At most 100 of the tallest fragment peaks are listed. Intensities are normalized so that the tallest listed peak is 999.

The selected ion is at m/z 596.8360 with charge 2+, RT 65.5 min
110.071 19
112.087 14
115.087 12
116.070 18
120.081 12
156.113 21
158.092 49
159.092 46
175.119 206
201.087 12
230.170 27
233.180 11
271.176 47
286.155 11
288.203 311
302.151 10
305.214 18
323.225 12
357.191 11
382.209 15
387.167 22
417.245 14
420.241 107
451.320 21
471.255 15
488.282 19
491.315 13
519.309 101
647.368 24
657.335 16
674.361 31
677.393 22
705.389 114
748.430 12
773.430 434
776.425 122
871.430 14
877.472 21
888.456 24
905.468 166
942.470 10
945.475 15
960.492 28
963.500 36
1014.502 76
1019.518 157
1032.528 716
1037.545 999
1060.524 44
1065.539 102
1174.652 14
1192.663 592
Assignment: [+304.2071]-DVWAELR
ID confidence: confident, 99%
Alternatives: nothing close
Modifications: a TMTpro tag on the N-terminus
Elemental formula: C48[13C]7H86N12[15N]2O15
Precursor error: +0.2 ppm
Intensity explained: 51%
Cleavages seen: 6 of 6
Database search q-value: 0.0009
Source protein: Carnitine O-palmitoyltransferase 2, mitochondrial (Cpt2, P18886)
Protein positions: 297-303
Neutral mass: 1191.657 Da
Labelled peaks: 1192.663 p, 773.430 y6, 288.203 y2, 175.119 y1, 905.468 b5, 776.425 b4, 705.389 b3, 420.241 b1, 519.309 b2, 158.092 y1-NH3, 271.176 y2-NH3, 159.092 immonium W, 674.361 y5, 677.393 a3, 387.167 int. WAE, 877.472 a5, 488.282 y4, 305.214 tag ion, 657.335 y5-NH3, 471.255 y4-NH3, 417.245 y3, 112.087 immonium R-NH3, 491.315 a2, 748.430 a4, 357.191 int. VWA

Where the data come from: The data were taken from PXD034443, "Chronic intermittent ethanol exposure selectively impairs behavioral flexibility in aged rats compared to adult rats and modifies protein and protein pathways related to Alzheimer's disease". Biological source: Rattus norvegicus. Sample conditions: material: hippocampus; time: young adult (8 weeks old at start); tmt mix: ethanol gavage and water gavage rats; fraction: 22. Protein digestion was performed with trypsin. Which instrument? Q Exactive HF.